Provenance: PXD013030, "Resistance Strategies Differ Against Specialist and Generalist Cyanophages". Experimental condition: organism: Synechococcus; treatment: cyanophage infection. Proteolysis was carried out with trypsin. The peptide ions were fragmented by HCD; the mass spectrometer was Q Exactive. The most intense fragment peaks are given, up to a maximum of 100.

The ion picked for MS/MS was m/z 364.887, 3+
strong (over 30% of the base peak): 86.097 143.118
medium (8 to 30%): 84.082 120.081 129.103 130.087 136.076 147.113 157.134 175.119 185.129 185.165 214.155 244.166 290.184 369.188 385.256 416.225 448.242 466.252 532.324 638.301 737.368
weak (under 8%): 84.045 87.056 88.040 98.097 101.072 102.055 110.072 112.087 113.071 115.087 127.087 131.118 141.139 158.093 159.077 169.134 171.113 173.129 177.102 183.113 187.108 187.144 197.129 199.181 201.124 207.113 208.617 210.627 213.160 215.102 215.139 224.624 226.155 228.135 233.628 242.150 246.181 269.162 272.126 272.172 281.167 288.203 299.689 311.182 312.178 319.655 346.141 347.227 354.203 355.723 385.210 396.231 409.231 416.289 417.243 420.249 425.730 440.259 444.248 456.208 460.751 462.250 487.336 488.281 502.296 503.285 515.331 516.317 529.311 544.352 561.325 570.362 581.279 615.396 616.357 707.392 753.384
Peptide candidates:
1. RPGHIFPLR, 0.99
Modifications: none | Calculated monoisotopic mass: 1091.6352 Da | Matched intensity: 30% | Bonds covered: 7 of 8 | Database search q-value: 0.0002 | Observed mass: 1091.639 Da | Order not shown by the fragments: R1-P2
Fragment assignments: [(86.097, "imm L/I"), (175.119, "y1"), (120.081, "imm F"), (448.242, "b4"), (385.256, "y3"), (532.324, "y4"), (288.203, "y2"), (110.072, "imm H"), (224.624, "b4 2+"), (281.167, "b5 2+"), (561.325, "b5"), (112.087, "imm R-NH3"), (420.249, "y7 2+"), (158.093, "y1-NH3"), (311.182, "b3")]